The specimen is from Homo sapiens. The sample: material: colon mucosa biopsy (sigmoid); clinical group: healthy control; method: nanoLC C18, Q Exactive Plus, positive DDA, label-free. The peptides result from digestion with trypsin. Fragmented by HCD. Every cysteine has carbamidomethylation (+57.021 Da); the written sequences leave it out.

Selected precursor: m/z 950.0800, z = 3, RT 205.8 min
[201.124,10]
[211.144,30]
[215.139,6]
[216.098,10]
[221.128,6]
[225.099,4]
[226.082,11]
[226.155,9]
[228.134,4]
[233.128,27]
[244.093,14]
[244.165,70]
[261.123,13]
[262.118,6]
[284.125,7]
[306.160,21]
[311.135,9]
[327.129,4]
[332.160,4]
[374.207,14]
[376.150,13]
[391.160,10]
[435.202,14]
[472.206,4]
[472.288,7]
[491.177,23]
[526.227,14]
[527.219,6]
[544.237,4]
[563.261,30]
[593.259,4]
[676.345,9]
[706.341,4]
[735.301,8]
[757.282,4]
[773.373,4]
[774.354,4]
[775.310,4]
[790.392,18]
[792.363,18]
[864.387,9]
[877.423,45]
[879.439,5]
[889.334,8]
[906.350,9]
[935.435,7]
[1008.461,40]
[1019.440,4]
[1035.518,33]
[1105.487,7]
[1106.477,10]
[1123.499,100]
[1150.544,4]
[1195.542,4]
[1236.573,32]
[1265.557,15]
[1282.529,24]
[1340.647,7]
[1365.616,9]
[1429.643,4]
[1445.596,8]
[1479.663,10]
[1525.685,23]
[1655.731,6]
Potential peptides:
1. EAQNTCAMLTTFNEIDMSNIQEMR picked at isotope +1	favoured, 75%
2. EAQNTCAMLTTFN[Deamidated]EIDMSNIQEMR	outside chance, 10%
Species: Homo sapiens
Observed mass: 2847.218 Da (M+1 peak)
Fragment ions under the best match: 306.16 = y(2), 435.20 = y(3), 563.26 = y(4), 676.35 = y(5), 790.39 = y(6), 877.42 = y(7), 1008.46 = y(8), 1123.50 = y(9), 1236.57 = y(10), 1365.62 = y(11), 1479.66 = y(12), 864.39 = y(14)(2+), 544.24 = b(5), 775.31 = b(7), 906.35 = b(8), 1019.44 = b(9), 1105.49 = y(9)-H2O, 311.14 = b(3)-H2O, 526.23 = b(5)-H2O, 215.14 = int LT, 216.10 = int NT, 226.08 = int NE-H2O, 228.13 = int NI, 244.09 = int NE, 262.12 = int FN, 391.16 = int FNE, 472.21 = int NEID